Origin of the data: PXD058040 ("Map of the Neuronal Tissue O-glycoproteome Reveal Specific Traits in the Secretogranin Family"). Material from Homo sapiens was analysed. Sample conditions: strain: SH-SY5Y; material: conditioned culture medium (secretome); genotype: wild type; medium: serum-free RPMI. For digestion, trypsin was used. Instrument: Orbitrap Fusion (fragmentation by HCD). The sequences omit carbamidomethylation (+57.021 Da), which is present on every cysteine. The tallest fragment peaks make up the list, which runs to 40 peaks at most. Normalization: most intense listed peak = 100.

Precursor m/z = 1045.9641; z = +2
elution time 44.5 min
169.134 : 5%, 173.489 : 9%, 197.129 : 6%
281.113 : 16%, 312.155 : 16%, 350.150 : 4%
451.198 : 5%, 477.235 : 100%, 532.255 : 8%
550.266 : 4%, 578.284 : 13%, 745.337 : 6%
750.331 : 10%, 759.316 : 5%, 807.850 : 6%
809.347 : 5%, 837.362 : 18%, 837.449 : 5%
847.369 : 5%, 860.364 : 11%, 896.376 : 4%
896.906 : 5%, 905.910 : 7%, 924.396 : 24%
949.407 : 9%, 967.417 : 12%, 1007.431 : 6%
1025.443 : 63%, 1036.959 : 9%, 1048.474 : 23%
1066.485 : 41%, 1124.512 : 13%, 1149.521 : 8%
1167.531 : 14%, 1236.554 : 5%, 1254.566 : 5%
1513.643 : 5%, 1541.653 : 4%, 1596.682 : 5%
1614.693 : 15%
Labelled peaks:
internal-PV-CO 169.13
internal-PV 197.13
y2 281.11
internal-PVD 312.16
b2 350.15
b3 451.20
y4 477.24
b4-H2O 532.26
b4 550.27
y5 578.28
y7 750.33
b7 809.35
y8 837.36
b8 896.38
y9 924.40
b9-H2O 949.41
b9 967.42
y10-H2O 1007.43
y10 1025.44
precursor-H2O 2+ 1036.96
b10-H2O 1048.47
b10 1066.49
y11 1124.51
b11-H2O 1149.52
b11 1167.53
b12-H2O 1236.55
b12 1254.57
b15 1513.64
y16 1541.65
b16-H2O 1596.68
b16 1614.69
Peptide: YWTVGSDSAVTSSGDTPVDF
Confidence: confident, 99%
Formula: C92H131N21O35 | Precursor error: +1.0 ppm | Bonds covered: 13 of 19 | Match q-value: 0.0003 | Protein's organism: Homo sapiens | Termini: one end was not made by the enzyme | Residues the ladder does not order: Y1-W2, G5-D7, G14-D15, P17-V18, D19-F20